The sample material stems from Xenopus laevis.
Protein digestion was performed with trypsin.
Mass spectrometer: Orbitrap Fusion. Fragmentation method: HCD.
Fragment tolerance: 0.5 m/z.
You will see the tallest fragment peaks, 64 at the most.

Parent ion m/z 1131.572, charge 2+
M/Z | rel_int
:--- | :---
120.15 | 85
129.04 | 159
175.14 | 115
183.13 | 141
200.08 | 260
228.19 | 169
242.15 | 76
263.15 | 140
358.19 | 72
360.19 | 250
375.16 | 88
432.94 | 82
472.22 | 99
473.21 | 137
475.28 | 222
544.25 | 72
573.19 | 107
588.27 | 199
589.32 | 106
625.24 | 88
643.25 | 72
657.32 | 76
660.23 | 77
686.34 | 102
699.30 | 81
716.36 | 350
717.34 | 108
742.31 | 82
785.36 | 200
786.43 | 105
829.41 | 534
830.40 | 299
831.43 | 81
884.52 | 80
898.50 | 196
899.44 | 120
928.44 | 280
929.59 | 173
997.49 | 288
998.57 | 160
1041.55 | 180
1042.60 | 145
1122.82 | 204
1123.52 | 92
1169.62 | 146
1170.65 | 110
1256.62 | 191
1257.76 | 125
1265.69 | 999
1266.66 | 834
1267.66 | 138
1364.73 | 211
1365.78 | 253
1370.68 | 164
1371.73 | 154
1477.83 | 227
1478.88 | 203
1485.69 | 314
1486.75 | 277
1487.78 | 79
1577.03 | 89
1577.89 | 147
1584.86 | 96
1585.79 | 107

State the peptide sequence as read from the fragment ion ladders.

Since the precursor at m/z 1131.572 has charge 2+, its neutral mass is 2261.129 Da.

y series | from C-terminus | start H2O + H+ (19.018):
y1 175.14: +156.12 = R
y3 360.19: +185.05 = a gap (could be A + N, or G + K/Q, in either order)
y4 475.28: +115.09 = D
y5 588.27: +112.99 = L/I
y6 716.36: +128.09 = K/Q
y7 829.41: +113.05 = L/I
y8 928.44: +99.03 = V
y9 1041.55: +113.11 = L/I
y10 1169.62: +128.07 = K/Q
y11 1256.62: +87.00 = S
y12 1370.68: +114.06 = N
y13 1485.69: +115.01 = D
y14 1584.86: +99.17 = V
Whole peptide (MH+) minus the last y ion: 677.28 = a gap of unknown composition

b series (read from the N-terminus; start 1.007, a proton):
b2 228.19: +227.18 = a gap (could be A + R, or K/Q + V, or L/I + N, in either order)
b3 375.16: +146.97 = F

Between the cleavages of b 375.16 and y 1584.86, by the precursor mass: 303.12 = a gap (could be F + R, or M(+15.99) + R, in either order)

The steps fix <227.18>F<303.12>VDNS(K/Q)LVL(K/Q)LD<185.05>R, where a mass stands for residues that they leave open. Mass does not tell L from I, so L stands for either.

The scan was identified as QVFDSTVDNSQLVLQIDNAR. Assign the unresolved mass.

QV weighs 227.127, for the gap of 227.18.
DST weighs 303.107, for the gap of 303.12.
NA weighs 185.080, for the gap of 185.05.
Peptide mass: 2261.129 Da (calculated).

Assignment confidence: 0.99
Ion assignments:
immonium F	120.15
y1	175.14
a2	200.08
b2	228.19
b3-NH3	358.19
y3	360.19
b3	375.16
b4-H2O	472.22
b4-NH3	473.21
y4	475.28
y5	588.27
b6-H2O	660.23
y12 2+	686.34
y6-NH3	699.30
y6	716.36
y6 iso1	717.34
y7	829.41
y7 iso1	830.40
y8	928.44
y8 iso1	929.59
y9	1041.55
y9 iso1	1042.60
precursor-H2O 2+	1122.82
y10	1169.62
y10 iso1	1170.65
y11	1256.62
y11 iso1	1257.76
y12	1370.68
y12 iso1	1371.73
y13	1485.69
y13 iso1	1486.75
y14	1584.86
y14 iso1	1585.79